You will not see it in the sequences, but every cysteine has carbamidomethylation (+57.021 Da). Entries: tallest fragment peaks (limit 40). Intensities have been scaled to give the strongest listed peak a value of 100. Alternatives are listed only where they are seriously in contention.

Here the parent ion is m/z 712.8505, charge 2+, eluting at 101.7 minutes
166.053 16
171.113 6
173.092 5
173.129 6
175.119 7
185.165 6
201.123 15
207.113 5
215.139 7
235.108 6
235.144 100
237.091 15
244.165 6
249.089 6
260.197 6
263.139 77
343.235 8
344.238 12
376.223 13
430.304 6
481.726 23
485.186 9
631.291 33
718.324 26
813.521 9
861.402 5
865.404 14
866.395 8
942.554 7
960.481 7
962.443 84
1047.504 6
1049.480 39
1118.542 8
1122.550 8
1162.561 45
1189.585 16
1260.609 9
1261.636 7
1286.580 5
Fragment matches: 631.291 y5, 718.324 y6, 865.404 y7, 962.443 y8, 481.726 y8²⁺, 1049.480 y9, 1162.561 y10, 1261.636 y11, 263.139 b2, 376.223 b3, 235.144 a2, 173.129 LS-CO internal, 201.123 LS internal, 207.113 FS-CO internal, 235.108 FS internal, 485.186 PEEE internal
Interpretation: YVLSPFSPEEEK [confident]
Precursor mass error: -0.5 ppm
Explained intensity: 72%
Bond coverage: 7 of 11
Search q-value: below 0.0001
Taxon: Aquifex aeolicus
Order not shown by the fragments: P8-K12

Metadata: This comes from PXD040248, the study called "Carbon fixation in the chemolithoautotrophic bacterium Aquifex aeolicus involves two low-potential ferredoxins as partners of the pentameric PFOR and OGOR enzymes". Biological source: Aquifex aeolicus. The sample: strain: VF5; material: cells; medium: SME mineral medium with thiosulfate under H2/CO2; time: late exponential phase; extract: total protein extract (5% SDS), S-Trap digestion. Proteins were cut into peptides with trypsin. Fragment spectra were generated by HCD and measured on Q Exactive.